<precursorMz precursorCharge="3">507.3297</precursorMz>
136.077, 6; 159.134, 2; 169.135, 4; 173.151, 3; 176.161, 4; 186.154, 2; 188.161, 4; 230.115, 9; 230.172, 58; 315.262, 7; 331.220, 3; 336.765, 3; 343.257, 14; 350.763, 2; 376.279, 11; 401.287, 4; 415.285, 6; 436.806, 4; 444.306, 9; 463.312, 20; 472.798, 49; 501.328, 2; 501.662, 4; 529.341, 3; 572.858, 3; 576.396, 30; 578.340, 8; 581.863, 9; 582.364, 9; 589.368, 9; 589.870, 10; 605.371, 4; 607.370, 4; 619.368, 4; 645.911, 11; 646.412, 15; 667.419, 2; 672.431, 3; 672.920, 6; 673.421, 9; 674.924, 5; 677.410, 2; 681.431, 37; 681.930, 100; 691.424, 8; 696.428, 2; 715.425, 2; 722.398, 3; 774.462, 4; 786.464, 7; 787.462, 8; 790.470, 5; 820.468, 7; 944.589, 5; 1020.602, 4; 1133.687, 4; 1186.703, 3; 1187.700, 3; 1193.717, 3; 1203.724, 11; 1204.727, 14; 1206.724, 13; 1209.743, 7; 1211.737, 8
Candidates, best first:
1. [TMT6plex]-LK[TMT6plex]EDLSK[TMT6plex] - high
Formula: C60[13C]12H125N12[15N]3O19; Error: +5.4 ppm; Share of listed intensity explained: 39%; Cleavages seen: 6 of 6; Order not fixed by the main ion series: none
Marked peaks: 230.172 is tag ion, 315.262 is a1, 343.257 is b1, 350.763 is b2++, 376.279 is y1, 415.285 is b3++, 463.312 is y2, 472.798 is b4++, 501.328 is prec-H2O+++, 529.341 is b5++, 572.858 is b6++, 576.396 is y3, 589.368 is y6++, 589.870 is y6++ iso1, 691.424 is y4, 715.425 is K[TMT6plex]EDL internal, 820.468 is y5, 944.589 is b4

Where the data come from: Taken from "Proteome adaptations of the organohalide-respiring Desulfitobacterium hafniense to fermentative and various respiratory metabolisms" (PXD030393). Sampled organism(s): Desulfitobacterium hafniense DCB-2. The sample: strain: DCB-2; material: cells; extract: OFF-Gel peptide fraction; fraction: 06. Peptides were produced with trypsin as the protease. Instrument: Orbitrap Fusion Lumos, HCD.